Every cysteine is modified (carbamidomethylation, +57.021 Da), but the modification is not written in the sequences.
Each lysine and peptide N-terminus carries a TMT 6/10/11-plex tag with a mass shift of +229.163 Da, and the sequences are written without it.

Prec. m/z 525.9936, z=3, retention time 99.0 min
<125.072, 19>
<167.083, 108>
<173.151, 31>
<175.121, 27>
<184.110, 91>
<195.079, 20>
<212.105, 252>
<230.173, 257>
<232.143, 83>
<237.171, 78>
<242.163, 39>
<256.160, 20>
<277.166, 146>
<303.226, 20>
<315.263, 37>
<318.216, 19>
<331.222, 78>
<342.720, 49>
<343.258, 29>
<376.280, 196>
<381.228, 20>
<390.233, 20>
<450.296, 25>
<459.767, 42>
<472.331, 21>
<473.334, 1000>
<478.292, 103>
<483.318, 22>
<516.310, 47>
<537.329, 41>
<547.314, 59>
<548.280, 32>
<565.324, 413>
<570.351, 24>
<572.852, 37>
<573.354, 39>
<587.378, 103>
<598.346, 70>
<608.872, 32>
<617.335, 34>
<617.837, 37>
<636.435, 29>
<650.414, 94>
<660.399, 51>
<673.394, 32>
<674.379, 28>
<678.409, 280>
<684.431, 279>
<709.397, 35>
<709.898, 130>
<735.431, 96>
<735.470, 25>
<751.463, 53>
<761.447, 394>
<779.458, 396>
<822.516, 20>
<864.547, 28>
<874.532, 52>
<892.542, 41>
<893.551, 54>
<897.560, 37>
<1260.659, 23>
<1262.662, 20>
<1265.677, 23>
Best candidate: TFSITIPNPK
Confidence: 99%
PTMs: only the fixed ones | Molecular formula: C68[13C]8H124N14[15N]2O19 | Bond coverage: 9 of 9 | Protein: DUF2922 domain-containing protein (Dhaf_3927, B8FSF4) | Residues: 20-29 | Organism: Desulfitobacterium hafniense
Assignments: 473.334 y2+, 565.324 b3+, 779.458 b5+, 761.447 b5-H2O+, 678.409 b4+, 684.431 y4+, 230.173 intact tag, 212.105 PN internal, 376.280 y1+, 587.378 y3+, 478.292 b2+, 650.414 a4+, 184.110 PN-CO internal, 331.222 b1+, 237.171 y2++, 547.314 b3-H2O+, 751.463 a5+, 874.532 b6-H2O+, 660.399 b4-H2O+, 342.720 y4++, 537.329 a3+, 892.542 b6+, 864.547 a6+, 450.296 a2+, 570.351 y3-NH3+, 303.226 a1+

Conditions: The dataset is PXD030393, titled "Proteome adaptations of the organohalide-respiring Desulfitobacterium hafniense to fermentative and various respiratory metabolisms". This sample is of Desulfitobacterium hafniense DCB-2 origin. Conditions of this sample: strain: DCB-2; material: cells; extract: OFF-Gel peptide fraction; fraction: 12. Cleaved with trypsin. These are HCD spectra acquired on Orbitrap Fusion Lumos.